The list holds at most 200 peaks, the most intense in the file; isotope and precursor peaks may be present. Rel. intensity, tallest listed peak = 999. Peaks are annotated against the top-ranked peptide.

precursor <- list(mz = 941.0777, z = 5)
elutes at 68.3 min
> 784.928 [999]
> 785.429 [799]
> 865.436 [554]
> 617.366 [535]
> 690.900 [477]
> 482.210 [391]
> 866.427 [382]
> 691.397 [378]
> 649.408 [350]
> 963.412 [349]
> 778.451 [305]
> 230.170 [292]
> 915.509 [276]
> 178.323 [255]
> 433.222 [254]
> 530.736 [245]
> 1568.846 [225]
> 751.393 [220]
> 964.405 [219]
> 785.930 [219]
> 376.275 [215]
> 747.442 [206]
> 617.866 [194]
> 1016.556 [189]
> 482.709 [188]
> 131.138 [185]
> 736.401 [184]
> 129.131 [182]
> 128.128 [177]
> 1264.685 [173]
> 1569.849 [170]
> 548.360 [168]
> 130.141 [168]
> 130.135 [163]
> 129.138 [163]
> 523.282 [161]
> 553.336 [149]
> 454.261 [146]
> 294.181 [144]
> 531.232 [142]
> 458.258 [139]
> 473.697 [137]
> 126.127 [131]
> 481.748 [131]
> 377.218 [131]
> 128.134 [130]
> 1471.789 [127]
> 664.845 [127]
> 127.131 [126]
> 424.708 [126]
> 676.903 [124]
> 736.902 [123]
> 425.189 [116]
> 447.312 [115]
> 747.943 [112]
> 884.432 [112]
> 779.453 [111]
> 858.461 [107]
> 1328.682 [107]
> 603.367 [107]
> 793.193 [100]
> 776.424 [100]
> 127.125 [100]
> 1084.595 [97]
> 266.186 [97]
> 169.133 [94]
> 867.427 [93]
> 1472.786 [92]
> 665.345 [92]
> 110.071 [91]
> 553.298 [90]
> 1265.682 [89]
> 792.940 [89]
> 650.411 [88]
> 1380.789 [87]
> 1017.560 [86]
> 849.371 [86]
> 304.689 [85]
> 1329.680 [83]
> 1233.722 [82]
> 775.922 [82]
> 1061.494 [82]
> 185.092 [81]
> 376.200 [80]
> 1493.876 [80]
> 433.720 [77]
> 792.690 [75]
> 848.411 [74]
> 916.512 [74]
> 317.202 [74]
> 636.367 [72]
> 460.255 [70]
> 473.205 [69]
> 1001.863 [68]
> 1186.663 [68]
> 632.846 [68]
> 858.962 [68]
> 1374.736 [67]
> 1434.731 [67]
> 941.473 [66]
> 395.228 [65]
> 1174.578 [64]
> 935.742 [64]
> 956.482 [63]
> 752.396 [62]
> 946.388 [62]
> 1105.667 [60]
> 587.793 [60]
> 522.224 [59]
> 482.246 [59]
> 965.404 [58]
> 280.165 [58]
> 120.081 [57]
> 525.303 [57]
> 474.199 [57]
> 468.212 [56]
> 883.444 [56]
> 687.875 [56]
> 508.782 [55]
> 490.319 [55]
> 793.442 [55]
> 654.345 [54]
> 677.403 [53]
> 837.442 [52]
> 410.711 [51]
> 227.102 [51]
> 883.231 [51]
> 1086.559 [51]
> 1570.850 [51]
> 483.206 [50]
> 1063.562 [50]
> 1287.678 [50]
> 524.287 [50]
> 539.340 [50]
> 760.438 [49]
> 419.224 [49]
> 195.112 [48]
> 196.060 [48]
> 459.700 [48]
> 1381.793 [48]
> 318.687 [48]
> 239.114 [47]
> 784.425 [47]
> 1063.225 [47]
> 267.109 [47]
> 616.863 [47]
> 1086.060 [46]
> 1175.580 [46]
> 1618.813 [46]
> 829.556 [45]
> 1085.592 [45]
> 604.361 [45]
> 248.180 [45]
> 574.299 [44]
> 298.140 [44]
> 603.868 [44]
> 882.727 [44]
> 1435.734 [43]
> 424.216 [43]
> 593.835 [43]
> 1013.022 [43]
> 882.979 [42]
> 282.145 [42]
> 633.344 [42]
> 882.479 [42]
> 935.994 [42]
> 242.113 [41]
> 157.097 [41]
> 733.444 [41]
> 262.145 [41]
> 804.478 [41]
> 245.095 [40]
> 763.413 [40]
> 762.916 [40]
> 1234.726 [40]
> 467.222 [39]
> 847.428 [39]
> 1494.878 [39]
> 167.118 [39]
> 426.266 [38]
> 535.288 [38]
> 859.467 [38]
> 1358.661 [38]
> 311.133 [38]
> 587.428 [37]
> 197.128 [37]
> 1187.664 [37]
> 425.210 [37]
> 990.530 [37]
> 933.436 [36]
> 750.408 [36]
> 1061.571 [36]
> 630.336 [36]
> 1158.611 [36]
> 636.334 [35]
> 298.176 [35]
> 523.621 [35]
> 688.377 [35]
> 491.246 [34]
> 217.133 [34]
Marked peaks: y(13)++ 784.928; y(13)++ iso1 785.429; b(6)-H3PO4 865.436; b(6)++ 482.210; y(4) 649.408; b(6) 963.412; y(5) 778.451; tag ion 230.170; y(6) 915.509; b(6)-H3PO4++ 433.222; b(7)++ 530.736; y(13) 1568.846; b(5)-H3PO4 751.393; y(13)++ iso2 785.930; y(1) 376.275; y(7) 1016.556; b(6)++ iso1 482.709; tag reporter 131.138; y(12)++ 736.401; tag reporter 129.131; tag reporter 128.128; y(13) iso1 1569.849; y(3) 548.360; tag reporter 130.141; tag reporter 130.135; tag reporter 129.138; b(3)-H3PO4 523.282; b(2) 454.261; int. PPV 294.181; y(6)++ 458.258; b(6)-NH3++ 473.697; tag reporter 126.127; b(7)-H3PO4++ 481.748; y(8)+++ 377.218; tag reporter 128.134; y(12) 1471.789; tag reporter 127.131; y(12)++ iso1 736.902; b(5)++ 425.189; y(2) 447.312; y(5) iso1 779.453; y(14)++ 858.461; y(13)-H2O++ iso1 776.424; tag reporter 127.125; int. PV-CO 169.133; y(12) iso1 1472.786; Imm-H 110.071; int. PPVTTG 553.298; y(4) iso1 650.411; y(7) iso1 1017.560; b(5) 849.371; y(13)-H2O++ 775.922; int. PS 185.092; b(5)-H3PO4++ 376.200; b(6)-H3PO4++ iso1 433.720; y(6) iso1 916.512; b(1) 317.202; b(4)-H3PO4 636.367; b(6)-H2O++ 473.205; y(9) 1186.663; y(14)++ iso1 858.962; y(11) 1374.736; int. PPVT 395.228; b(5)-H3PO4 iso1 752.396; b(6)-NH3 946.388; b(7)-NH3++ 522.224; b(7)-H3PO4++ iso1 482.246; int. PVT-H2O 280.165; Imm-F 120.081; b(6)-NH3++ iso1 474.199; y(11)++ 687.875; y(7)++ 508.782; int. PE 227.102; y(13) iso2 1570.850; b(3)-H3PO4 iso1 524.287; y(5)-H2O 760.438; int. PP 195.112; b(4)-H3PO4++ 318.687; int. TH 239.114; int. HE 267.109; int. PEA 298.140; y(9)++ 593.835; int. PSP 282.145; int. GPS 242.113; int. PS-CO 157.097; b(3)-H3PO4++ 262.145; int. PP-CO 167.118; a(2) 426.266; y(14)++ iso2 859.467; b(3)++ 311.133; int. PV 197.128; y(9) iso1 1187.664; int. PEAC(mmts)K(tmt)E 933.436; b(10)-H3PO4++ 630.336; b(9)-H3PO4 1158.611; int. PVT 298.176; y(11)++ iso1 688.377
Candidates, best first: {"(tmt)-SHS(ph)LDNPPVTTGPSPEAC(mmts)K(tmt)EQLLFPPSTGLTHETTAK(tmt)": "secure"}
PTMs: a TMT 6/10/11-plex tag on the N-terminus, phosphorylation on S3, methylthio (MMTS) blocking on C18, a TMT 6/10/11-plex tag on K19 and a TMT 6/10/11-plex tag on K37
Formula: C194[13C]12H330N48[15N]3O67PS2
Calculated mass: 4700.3476 Da
Error: +1.0 ppm
Bond coverage: 19 of 36
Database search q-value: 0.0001
Protein's organism: Mus musculus
Neutral mass: 4700.352 Da

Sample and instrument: Sample organism: Mus musculus. Experimental condition: strain: C57BL/6J; material: quadriceps muscle; extract: TiO2 phosphopeptide enrichment (acetyl-lysine flow-through); sex: male; mixed groups: young, aged, aged + Corylin, pooled reference. The peptides result from digestion with trypsin. These spectra were measured on Orbitrap Fusion Lumos.